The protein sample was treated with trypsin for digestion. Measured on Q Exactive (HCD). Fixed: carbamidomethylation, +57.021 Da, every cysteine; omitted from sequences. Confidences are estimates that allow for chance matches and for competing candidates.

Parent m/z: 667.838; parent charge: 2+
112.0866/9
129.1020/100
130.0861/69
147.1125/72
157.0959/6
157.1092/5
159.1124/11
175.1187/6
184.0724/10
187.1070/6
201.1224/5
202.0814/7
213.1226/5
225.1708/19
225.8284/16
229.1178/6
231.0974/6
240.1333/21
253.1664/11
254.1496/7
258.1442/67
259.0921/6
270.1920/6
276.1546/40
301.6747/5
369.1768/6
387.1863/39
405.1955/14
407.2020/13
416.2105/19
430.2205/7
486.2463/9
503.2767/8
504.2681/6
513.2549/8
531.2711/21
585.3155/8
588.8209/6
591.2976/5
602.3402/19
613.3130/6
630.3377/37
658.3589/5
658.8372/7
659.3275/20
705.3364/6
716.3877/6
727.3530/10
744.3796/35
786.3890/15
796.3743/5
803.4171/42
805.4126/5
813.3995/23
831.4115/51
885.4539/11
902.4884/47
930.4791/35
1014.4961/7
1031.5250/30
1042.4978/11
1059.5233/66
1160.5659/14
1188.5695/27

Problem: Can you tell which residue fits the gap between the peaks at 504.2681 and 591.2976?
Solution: The two peaks differ by 87.0295; this matches serine (S), residue mass 87.0320.

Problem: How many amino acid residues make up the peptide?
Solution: Length: 11 residues.

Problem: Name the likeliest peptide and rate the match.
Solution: RLCTVNSVEEK
Estimated confidence: almost certain

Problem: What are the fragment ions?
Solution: 112.0866 (R-NH3 immonium), 129.1020 (y1-H2O), 130.0861 (y1-NH3), 147.1125 (y1), 159.1124 (internal-SV-CO), 184.0724 (internal-NS-H2O), 187.1070 (internal-SV), 201.1224 (internal-TV), 202.0814 (internal-NS), 229.1178 (internal-VE), 231.0974 (internal-EE-CO), 253.1664 (b2-NH3), 258.1442 (y2-H2O), 259.0921 (internal-EE), 270.1920 (b2), 276.1546 (y2), 387.1863 (y3-H2O), 405.1955 (y3), 407.2020 (b7-H2O(2+)), 416.2105 (b7(2+)), 430.2205 (b3), 503.2767 (a4), 504.2681 (y4), 513.2549 (b4-H2O), 531.2711 (b4), 591.2976 (y5), 602.3402 (a5), 613.3130 (b5-NH3), 630.3377 (b5), 658.8372 (precursor-H2O(2+)), 659.3275 (precursor-NH3(2+)), 705.3364 (y6), 716.3877 (a6), 727.3530 (b6-NH3), 744.3796 (b6), 803.4171 (a7), 813.3995 (b7-H2O), 831.4115 (b7), 902.4884 (a8), 930.4791 (b8), 1031.5250 (a9), 1042.4978 (b9-NH3), 1059.5233 (b9), 1160.5659 (y10-H2O), 1188.5695 (b10)